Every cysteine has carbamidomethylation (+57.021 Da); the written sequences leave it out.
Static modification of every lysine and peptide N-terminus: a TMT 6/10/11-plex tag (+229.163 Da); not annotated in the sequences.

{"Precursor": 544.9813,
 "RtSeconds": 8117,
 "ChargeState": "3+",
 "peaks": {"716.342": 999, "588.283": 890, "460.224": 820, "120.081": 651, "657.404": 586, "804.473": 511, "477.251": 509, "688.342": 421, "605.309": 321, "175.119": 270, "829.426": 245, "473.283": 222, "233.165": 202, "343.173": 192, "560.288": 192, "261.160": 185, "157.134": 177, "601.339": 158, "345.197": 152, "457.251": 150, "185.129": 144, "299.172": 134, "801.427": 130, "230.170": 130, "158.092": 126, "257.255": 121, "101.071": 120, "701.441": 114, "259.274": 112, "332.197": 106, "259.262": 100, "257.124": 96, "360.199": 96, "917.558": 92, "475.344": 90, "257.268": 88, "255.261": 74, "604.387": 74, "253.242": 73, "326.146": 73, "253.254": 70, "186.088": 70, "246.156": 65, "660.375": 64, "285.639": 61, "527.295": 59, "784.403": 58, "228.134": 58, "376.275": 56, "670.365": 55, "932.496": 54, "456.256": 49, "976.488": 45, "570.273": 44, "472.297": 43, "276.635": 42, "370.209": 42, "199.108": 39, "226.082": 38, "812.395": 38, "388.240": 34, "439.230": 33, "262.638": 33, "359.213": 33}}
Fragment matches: 376.28 y1 | 475.34 y2 | 604.39 y3 | 701.44 y4 | 473.28 y6²⁺ | 359.21 b1 | 472.30 b2 | 601.34 b3 | 932.50 b6 | 670.37 b4-H2O | 230.17 intact tag
Peptide matches:
1. ELESIMPEVK (confidence 0.90)
PTMs: only the fixed ones | Theoretical neutral mass: 1631.9210 Da | Error: +0.7 ppm | Backbone bonds with an ion: 8 of 9 | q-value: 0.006 | Protein: MICOS complex subunit MIC60 (MGAL_10B032260, A0A8B6F587) | Protein positions: 344-353 | Taxon: Mytilus galloprovincialis | Measured neutral mass: 1631.922 Da | Order not shown by the fragments: I5-M6

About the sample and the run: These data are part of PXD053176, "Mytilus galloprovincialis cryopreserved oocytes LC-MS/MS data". The material is from Mytilus galloprovincialis. Recorded for this sample: material: oocytes; multiplexed conditions: seawater control, DMSO 1.5 M, ethylene glycol 1.5 M, each cryoprotectant with flash freezing or monitored slow freezing; fraction: 4. The digesting enzyme was trypsin. Instrument for these spectra: LTQ Orbitrap Elite.